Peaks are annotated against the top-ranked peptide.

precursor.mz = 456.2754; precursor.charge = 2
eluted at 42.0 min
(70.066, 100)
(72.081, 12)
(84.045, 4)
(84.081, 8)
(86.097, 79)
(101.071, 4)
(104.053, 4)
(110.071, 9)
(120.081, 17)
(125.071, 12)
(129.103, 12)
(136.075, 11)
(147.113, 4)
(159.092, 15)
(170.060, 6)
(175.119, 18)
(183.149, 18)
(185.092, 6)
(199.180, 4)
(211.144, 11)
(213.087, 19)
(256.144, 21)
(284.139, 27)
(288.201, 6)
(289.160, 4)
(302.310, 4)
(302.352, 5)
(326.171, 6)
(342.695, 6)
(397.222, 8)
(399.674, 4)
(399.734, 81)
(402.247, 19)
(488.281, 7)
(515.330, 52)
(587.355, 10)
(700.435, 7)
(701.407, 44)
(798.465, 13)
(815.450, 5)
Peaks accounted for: 175.119 = y1, 289.160 = y2, 402.247 = y3, 515.330 = y4, 701.407 = y5, 798.465 = y6, 399.734 = y6^2, 211.144 = b2, 397.222 = b3, 342.695 = y5-NH3^2, 183.149 = a2, 256.144 = PW-CO internal, 284.139 = PW internal, 70.066 = immonium P, 86.097 = immonium L/I, 159.092 = immonium W
Putative peptide: IPWLLNR
P(correct): 99%
Modifications: none
Monoisotopic mass: 910.5389 Da
Mass error: -2.9 ppm
Bonds covered: 6 of 6
Neutral mass: 910.536 Da
Residues whose order the peaks leave open: none

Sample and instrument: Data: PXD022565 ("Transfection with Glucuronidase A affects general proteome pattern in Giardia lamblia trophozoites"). Sample from Giardia duodenalis assemblage B. Trophozoite pellets lysed in 8 M urea, reduced, alkylated, acetone precipitated, trypsin digested; 500 ng injected in triplicate on EASY-nLC 1000 C18 60 min gradient, Q Exactive HF, top-15 data-dependent acquisition. The sample: strain: WBC6; material: trophozoites; genotype: wild type (untransfected); medium: modified TYI-S-33. Digest: trypsin. The fragmentation method was HCD, and the measurements were made on Q Exactive HF.